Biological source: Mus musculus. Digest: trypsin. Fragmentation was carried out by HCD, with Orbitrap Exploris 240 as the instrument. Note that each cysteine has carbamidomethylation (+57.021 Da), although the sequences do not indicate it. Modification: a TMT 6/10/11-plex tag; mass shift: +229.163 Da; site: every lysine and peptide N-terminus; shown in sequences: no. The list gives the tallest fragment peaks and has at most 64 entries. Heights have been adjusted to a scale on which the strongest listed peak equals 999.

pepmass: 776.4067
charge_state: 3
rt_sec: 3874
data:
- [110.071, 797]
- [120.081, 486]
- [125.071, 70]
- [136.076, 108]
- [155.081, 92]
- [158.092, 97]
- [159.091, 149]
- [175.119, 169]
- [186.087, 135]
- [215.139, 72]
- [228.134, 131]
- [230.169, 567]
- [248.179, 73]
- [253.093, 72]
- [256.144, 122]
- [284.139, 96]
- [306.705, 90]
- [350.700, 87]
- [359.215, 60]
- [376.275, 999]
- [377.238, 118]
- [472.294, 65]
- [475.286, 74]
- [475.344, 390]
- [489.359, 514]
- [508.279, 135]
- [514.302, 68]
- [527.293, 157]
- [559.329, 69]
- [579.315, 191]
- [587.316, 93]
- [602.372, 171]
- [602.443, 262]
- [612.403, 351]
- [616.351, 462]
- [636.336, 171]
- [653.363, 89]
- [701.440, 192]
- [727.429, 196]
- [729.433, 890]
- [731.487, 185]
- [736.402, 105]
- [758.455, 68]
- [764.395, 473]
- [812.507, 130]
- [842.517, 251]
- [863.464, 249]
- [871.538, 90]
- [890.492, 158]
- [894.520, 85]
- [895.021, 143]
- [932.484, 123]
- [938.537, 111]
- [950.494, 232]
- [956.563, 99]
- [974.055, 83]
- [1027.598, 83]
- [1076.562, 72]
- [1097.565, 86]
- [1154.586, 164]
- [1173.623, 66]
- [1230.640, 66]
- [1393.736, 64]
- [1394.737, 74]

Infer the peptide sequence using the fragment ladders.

Taking the precursor at m/z 776.4067 with its charge of 3+, we get a neutral mass of 2326.198 Da.

Reading from the C-terminal end, the y series starts at water plus a proton (19.018):
y1 376.275: +357.257 = K(+229.16)
y2 475.344: +99.069 = V
y3 612.403: +137.059 = H
y4 727.429: +115.026 = D
y5 890.492: +163.063 = Y
y6 1076.562: +186.070 = W
y7 1173.623: +97.061 = P
y8 1230.640: +57.017 = G
Gap from the last y ion to MH+: 1096.57 = an unread stretch

b ions: N-terminus first, starting mass one proton (1.007):
b1 377.238: +376.231 = F with the terminal +229.16
b2 508.279: +131.041 = M
b3 579.315: +71.036 = A
b4 636.336: +57.021 = G
b5 764.395: +128.059 = Q
b6 863.464: +99.069 = V
b7 950.494: +87.030 = S
b8 1097.565: +147.071 = F
b9 1154.586: +57.021 = G

Calculated mass 2326.197 Da; matched peptide FMAGQVSFGPWYDHVK.

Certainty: high, 99%
Annotated peaks: 376.275: y1+, 110.071: immonium H, 230.169: intact tag, 120.081: immonium F, 764.395: b5+, 475.344: y2+, 612.403: y3+, 863.464: b6+, 950.494: b7+, 727.429: y4+, 579.315: b3+, 636.336: b4+, 1154.586: b9+, 890.492: y5+, 159.091: immonium W, 508.279: b2+, 186.087: int GQ, 228.134: int QV, 932.484: b7-H2O+, 256.144: int PW-CO, 377.238: b1+, 136.076: immonium Y, 736.402: a5+, 158.092: int GQ-CO, 284.139: int PW, 587.316: y7++, 155.081: int GP, 306.705: y3++, 1097.565: b8+, 253.093: int DH, 1076.562: y6+, 1230.640: y8+, 1173.623: y7+
Apparently also in the isolation window: EISGIINAQASPKEECALEIIK [z=4] - 472.294: b2+, 489.359: y2+, 559.329: b3+, 602.443: y3+, 616.351: b4+, 729.433: b5+, 731.487: y4+, 842.517: b6+, 956.563: b7+, 1027.598: b8+